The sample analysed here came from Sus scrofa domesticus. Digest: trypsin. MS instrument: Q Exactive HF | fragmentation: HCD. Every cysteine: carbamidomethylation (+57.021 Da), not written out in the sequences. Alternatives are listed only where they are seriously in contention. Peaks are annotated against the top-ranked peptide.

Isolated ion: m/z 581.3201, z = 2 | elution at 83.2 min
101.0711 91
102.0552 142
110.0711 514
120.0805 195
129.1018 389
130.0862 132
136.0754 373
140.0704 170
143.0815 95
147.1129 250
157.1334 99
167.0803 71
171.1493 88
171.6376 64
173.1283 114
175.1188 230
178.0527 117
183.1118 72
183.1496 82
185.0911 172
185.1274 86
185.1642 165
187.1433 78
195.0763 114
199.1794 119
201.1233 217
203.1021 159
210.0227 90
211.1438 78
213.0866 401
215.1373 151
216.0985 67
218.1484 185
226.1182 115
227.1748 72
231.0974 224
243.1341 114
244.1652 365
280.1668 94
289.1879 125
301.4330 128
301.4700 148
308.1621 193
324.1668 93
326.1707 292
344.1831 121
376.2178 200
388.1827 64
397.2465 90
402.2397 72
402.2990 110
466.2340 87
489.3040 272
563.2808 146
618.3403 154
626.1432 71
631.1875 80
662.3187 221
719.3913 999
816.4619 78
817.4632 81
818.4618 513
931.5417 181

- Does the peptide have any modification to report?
  Negative.

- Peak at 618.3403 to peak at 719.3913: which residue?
  Difference 101.0510, in line with threonine (T) (residue mass 101.0477).

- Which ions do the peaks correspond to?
  y1+ +K 147.1129, y2+ +A 218.1484, y3+ +A 289.1879, y4+ +S 376.2178, y5+ +L 489.3040, y6+ +E 618.3403, y7+ +T 719.3913, y8+ +V 818.4618, y9+ +L 931.5417, b2+ +ET 231.0974, b3+ +L 344.1831, y1-H2O+ 129.1018, y1-NH3+ 130.0862, y2-NH3+ 201.1233, b2-H2O+ 213.0866, b3-H2O+ 326.1707, a1+ 102.0552, a2+ 203.1021, internal AA 143.0815, internal TL-CO 187.1433, internal TL 215.1373, internal EL 243.1341

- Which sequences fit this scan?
  1. ETLVTELSAAK [0.99]

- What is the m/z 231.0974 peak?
  That's b2+ at m/z 231.0974, in other words the first 2 residues (ET), charge 1+.